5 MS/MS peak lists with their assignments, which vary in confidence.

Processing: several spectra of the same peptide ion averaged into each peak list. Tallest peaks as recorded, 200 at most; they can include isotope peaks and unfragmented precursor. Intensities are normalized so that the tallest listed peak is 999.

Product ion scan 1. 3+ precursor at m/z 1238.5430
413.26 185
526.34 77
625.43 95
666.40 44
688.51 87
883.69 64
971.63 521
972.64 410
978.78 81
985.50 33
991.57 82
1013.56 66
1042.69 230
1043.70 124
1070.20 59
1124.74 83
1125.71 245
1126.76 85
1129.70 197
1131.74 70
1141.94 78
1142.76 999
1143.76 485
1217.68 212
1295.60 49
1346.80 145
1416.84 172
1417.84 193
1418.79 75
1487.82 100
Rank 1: NEEGMEWHPNASNNDTEAEAAAESSAPSVEIVAEK (very likely, 90%)
Share of listed intensity explained: 42%
Assignments: 413.26 [b4-NH3]; 688.51 [y6]; 971.63 [y9]; 972.64 [y9 iso1]; 978.78 [b17(2+)]; 985.50 [a8]; 1013.56 [b8]; 1042.69 [y10]; 1043.70 [y10 iso1]; 1129.70 [y11]; 1295.60 [b11]; 1416.84 [y14]; 1487.82 [y15]

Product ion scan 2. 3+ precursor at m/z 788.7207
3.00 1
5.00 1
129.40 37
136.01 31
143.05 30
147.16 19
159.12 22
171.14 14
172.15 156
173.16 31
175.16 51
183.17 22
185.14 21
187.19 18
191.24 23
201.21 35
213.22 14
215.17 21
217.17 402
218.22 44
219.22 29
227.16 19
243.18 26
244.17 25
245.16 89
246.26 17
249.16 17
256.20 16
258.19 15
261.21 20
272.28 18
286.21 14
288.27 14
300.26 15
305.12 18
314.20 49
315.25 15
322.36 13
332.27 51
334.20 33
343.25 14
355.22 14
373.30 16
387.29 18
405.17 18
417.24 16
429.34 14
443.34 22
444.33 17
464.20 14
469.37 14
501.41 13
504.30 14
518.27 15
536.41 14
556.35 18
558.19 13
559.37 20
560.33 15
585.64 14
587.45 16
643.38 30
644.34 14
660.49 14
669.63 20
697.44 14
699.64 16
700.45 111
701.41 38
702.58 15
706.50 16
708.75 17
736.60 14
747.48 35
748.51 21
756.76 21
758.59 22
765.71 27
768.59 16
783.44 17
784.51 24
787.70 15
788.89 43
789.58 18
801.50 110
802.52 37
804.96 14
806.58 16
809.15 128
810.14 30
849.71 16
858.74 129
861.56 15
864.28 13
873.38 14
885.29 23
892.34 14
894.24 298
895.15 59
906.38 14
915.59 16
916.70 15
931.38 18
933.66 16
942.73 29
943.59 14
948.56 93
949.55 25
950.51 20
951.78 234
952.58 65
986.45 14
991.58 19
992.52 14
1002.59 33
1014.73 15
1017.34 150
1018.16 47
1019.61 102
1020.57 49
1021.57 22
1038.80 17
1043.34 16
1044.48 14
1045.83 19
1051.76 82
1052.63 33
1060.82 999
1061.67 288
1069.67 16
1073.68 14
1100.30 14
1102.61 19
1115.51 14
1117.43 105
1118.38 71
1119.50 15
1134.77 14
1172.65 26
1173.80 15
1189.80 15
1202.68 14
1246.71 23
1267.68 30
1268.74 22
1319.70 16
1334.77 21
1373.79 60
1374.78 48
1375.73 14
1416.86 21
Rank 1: MISMDAVSRPSAVAFTGSSFFR (near certain, 99%)
Share of listed intensity explained: 57%
Assignments: 175.16 [y1]; 217.17 [a2]; 245.16 [b2]; 314.20 [b3-H2O]; 332.27 [b3]; 643.38 [y5]; 644.34 [y5 iso1]; 700.45 [y6]; 701.41 [y6 iso1]; 765.71 [y14(2+)]; 784.51 [y7-NH3]; 801.50 [y7]; 802.52 [y7 iso1]; 809.15 [y15(2+)]; 858.74 [y16(2+)]; 894.24 [y17(2+)]; 948.56 [y8]; 949.55 [y8 iso1]; 951.78 [y18(2+)]; 1002.59 [y9-NH3]; 1017.34 [y19(2+)]; 1019.61 [y9]; 1020.57 [y9 iso1]; 1051.76 [y20-H2O(2+)]; 1060.82 [y20(2+)]; 1117.43 [y21(2+)]; 1172.65 [y11-NH3]; 1173.80 [y11-NH3 iso1]; 1246.71 [b12]; 1373.79 [y13]; 1374.78 [y13 iso1]; 1416.86 [b14]

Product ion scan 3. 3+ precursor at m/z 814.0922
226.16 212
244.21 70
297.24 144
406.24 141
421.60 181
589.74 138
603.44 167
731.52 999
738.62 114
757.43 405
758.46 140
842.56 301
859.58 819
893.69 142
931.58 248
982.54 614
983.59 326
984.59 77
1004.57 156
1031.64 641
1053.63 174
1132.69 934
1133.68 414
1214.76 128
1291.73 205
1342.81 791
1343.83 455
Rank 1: QFFVDHPGAVPITTAQGEELRK (toss-up, 60%)
Assignments: 406.24 [b3-NH3]; 731.52 [y6]; 842.56 [y7-NH3]; 859.58 [y7]; 893.69 [y17-H2O(2+)]; 982.54 [b9-NH3]; 983.59 [b9-NH3 iso1]; 1031.64 [y9]; 1132.69 [y10]; 1133.68 [y10 iso1]; 1291.73 [b12-NH3]; 1342.81 [y12]; 1343.83 [y12 iso1]

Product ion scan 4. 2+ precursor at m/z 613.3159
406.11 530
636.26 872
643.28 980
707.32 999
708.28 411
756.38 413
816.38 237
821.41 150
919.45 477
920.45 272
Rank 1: LEYLAGLGM[+15.9949]SR (very likely, 90%)
Share of listed intensity explained: 53%
Assignments: 406.11 [b3]; 636.26 [y6]; 707.32 [y7]; 708.28 [y7 iso1]

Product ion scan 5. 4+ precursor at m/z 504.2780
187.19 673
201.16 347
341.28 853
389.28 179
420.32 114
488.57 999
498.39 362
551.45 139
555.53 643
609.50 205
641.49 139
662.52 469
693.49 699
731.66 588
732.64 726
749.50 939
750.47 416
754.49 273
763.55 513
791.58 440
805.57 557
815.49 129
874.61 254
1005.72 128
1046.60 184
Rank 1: LEVRPPIVTIM[+15.9949]GHVDHGK (very likely, 90%)
Share of listed intensity explained: 42%
Assignments: 187.19 [y2-NH3]; 341.28 [y3]; 498.39 [b4]; 555.53 [y5 or y10(2+)]; 749.50 [y7]; 750.47 [y7 iso1]; 805.57 [b7]; 1005.72 [b9]

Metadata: Organism of origin: Zea mays. Note that fragmentation was by HCD. Fragment masses are of low resolution, good to about 0.5 m/z.